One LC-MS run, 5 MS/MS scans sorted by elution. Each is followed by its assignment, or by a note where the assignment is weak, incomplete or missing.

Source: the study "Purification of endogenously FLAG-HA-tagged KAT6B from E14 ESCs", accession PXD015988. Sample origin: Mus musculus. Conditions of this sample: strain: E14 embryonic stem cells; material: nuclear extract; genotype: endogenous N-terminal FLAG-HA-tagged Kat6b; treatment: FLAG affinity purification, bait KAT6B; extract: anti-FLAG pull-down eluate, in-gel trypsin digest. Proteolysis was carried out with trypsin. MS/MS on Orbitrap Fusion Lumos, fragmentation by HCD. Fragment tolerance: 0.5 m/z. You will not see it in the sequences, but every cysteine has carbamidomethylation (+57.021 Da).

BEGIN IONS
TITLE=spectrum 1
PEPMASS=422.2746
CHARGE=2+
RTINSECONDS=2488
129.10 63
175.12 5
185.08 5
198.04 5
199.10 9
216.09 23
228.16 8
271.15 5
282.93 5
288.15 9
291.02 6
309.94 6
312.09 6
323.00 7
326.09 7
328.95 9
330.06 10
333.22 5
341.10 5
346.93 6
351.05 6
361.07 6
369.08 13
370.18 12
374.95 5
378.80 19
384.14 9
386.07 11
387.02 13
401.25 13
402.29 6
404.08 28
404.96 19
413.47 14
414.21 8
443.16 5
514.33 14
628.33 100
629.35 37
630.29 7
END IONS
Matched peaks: 175.12 is y1; 288.15 is y2; 401.25 is y3; 514.33 is y4; 628.33 is y5; 378.80 is y6^2; 216.09 is b2; 330.06 is b3; 443.16 is b4; 271.15 is y2-NH3; 384.14 is y3-NH3; 198.04 is b2-H2O; 199.10 is b2-NH3; 312.09 is b3-H2O; 413.47 is p-H2O^2; 629.35 is y5 iso1
Peptide: SKNILLR
Estimated probability: 90%
Bond coverage: 6 of 6 | Neutral mass: 842.535 Da

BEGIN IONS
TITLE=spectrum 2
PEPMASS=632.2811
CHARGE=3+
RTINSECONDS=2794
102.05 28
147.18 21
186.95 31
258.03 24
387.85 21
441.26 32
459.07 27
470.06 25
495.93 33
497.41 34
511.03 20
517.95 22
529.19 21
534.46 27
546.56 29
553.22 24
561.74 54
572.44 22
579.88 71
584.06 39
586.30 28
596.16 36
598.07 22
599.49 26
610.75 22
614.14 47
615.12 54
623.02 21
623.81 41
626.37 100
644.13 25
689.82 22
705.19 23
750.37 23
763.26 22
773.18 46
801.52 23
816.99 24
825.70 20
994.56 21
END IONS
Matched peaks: 147.18 is y1; 441.26 is y3; 497.41 is y8^2; 561.74 is y9^2; 258.03 is b4^2; 644.13 is b5; 773.18 is b6; 801.52 is b13^2; 534.46 is b13^3
Peptide: RQTEEEEGEDNHFFK
Estimated probability: 60%
Close rivals: other - 40%
Neutral mass: 1893.821 Da

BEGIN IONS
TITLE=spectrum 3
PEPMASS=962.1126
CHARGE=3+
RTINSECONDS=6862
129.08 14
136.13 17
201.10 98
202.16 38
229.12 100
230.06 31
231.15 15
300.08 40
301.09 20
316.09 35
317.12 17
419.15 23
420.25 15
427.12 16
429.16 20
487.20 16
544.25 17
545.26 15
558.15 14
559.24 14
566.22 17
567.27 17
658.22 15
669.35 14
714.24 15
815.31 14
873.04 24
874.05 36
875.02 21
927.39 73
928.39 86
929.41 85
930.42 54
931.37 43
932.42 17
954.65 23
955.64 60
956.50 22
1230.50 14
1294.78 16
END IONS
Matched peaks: no assignments
Peptide: none found
Neutral mass: 2883.316 Da

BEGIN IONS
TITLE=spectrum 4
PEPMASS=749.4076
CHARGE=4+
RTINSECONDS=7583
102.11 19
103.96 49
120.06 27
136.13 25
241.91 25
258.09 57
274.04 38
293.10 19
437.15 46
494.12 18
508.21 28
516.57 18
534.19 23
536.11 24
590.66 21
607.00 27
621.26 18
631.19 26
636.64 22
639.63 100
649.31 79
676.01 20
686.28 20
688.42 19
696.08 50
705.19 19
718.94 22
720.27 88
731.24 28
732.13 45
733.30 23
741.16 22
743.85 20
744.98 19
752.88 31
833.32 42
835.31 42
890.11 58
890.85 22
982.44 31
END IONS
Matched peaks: no assignments
Peptide: unknown
Neutral mass: 2993.601 Da

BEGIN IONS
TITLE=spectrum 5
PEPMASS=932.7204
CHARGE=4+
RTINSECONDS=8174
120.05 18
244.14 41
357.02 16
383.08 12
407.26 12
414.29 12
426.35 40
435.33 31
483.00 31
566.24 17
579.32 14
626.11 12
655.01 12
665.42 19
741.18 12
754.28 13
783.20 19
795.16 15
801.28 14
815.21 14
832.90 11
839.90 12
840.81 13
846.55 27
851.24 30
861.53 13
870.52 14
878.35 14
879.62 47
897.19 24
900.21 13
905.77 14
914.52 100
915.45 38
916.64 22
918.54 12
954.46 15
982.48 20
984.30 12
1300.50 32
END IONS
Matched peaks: no assignments
Peptide: unknown
Neutral mass: 3726.852 Da